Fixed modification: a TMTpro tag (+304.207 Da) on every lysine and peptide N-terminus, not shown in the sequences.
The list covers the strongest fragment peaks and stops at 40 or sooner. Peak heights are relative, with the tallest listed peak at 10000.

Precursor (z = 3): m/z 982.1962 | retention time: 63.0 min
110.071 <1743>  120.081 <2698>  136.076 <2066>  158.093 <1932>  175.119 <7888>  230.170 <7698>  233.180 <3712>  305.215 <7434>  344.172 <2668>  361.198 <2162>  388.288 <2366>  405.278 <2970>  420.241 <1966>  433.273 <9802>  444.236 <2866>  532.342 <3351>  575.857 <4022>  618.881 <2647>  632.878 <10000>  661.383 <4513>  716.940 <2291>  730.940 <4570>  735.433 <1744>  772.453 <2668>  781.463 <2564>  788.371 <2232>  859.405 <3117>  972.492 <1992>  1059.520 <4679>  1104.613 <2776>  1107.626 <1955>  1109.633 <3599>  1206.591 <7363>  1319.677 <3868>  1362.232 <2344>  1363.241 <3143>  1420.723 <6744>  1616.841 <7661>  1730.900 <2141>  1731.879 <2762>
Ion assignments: y_1 at 175.119, y_2 at 361.198, b_1 at 433.273, b_2 at 532.342, b_3 at 661.383, b_5²⁺ at 575.857, b_6²⁺ at 632.878, b_8²⁺ at 730.940, b_9²⁺ at 781.463, y_1-NH3 at 158.093, y_2-NH3 at 344.172, y_3-CH4SO at 444.236, y_6-CH4SO at 788.371, y_7-CH4SO at 859.405, y_8-CH4SO at 972.492, y_9-CH4SO at 1059.520, y_10-CH4SO at 1206.591, y_11-CH4SO at 1319.677, y_12-CH4SO at 1420.723, y_14-CH4SO at 1616.841, b_9-H2O²⁺ at 772.453, a_1 at 405.278, imm. F at 120.081, whole tag at 305.215
Rank 1: QVEGKNPVTIFSLATNEM(ox)WR
Reliability: very likely, 90%
PTMs: oxidation on M18; Formula: C119[13C]14H212N30[15N]4O38S; Precursor mass error: -3.6 ppm; Explained intensity: 71%; Backbone bonds with an ion: 9 of 19; From protein: Single-stranded DNA-binding protein, mitochondrial (SSBP1, Q04837); Location: 47-66; Order not shown by the fragments: G4-K5, P7-V8, I10-M18

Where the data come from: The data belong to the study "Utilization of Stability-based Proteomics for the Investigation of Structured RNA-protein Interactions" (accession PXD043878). Species sampled: Homo sapiens. Recorded for this sample: strain: LNCaP; material: nuclear lysate. Cleavage enzyme: trypsin. The measurements used Orbitrap Exploris 480 as the mass spectrometer and HCD for fragmentation.